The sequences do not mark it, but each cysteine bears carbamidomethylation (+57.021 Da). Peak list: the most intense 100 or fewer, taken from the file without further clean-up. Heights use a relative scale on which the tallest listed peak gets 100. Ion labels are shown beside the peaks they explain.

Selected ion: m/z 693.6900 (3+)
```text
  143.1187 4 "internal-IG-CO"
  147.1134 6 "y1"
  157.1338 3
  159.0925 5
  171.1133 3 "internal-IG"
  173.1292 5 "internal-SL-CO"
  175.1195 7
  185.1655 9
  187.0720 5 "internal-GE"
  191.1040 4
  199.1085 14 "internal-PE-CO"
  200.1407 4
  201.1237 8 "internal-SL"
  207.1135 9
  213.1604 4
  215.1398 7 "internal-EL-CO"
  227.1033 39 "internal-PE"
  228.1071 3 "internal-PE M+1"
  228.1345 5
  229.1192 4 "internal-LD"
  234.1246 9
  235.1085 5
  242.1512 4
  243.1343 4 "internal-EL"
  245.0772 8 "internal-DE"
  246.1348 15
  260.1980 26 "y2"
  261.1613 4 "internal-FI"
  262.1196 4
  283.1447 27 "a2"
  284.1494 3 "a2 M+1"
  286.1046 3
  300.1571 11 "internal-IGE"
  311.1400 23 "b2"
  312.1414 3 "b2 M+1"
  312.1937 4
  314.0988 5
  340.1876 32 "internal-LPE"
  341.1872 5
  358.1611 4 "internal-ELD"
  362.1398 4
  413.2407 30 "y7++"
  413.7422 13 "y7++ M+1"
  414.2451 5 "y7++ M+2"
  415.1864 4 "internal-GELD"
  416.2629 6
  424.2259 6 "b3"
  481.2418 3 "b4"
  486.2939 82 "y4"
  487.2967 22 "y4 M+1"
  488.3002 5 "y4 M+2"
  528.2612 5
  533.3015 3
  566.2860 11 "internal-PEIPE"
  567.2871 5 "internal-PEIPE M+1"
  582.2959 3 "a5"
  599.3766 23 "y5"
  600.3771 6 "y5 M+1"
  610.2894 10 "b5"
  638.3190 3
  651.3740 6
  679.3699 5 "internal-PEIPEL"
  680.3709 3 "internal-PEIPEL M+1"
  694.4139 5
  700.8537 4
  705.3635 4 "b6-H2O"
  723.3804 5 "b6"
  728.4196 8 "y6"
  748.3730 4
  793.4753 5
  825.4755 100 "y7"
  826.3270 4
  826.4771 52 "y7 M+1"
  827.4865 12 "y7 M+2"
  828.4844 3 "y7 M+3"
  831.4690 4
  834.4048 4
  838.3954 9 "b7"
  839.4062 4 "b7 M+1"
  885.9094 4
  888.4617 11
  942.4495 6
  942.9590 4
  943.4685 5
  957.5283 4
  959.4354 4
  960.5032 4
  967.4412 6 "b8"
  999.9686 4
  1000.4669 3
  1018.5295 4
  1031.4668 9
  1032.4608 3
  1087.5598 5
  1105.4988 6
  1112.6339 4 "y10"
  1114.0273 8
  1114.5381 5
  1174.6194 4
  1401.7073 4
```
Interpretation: YFIGELDESSLPEIPELK, 99%
Chemical formula: C96H147N19O32
Theoretical neutral mass: 2078.0460 Da
Precursor mass error: +1.1 ppm
Bond coverage: 13 of 17
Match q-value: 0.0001

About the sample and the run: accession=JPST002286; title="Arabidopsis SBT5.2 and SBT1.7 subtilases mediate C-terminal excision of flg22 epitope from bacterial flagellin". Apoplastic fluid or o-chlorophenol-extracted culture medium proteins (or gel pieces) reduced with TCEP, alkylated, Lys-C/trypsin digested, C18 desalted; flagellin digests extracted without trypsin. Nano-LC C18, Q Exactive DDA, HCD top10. Conditions of this sample: organism: Arabidopsis thaliana; strain: Columbia; material: submerged culture medium; genotype: wild type; medium: B5 liquid medium with 1% sucrose; extract: Lys-C/trypsin digest. The proteins had been digested by trypsin. Data were collected with HCD fragmentation on Q Exactive.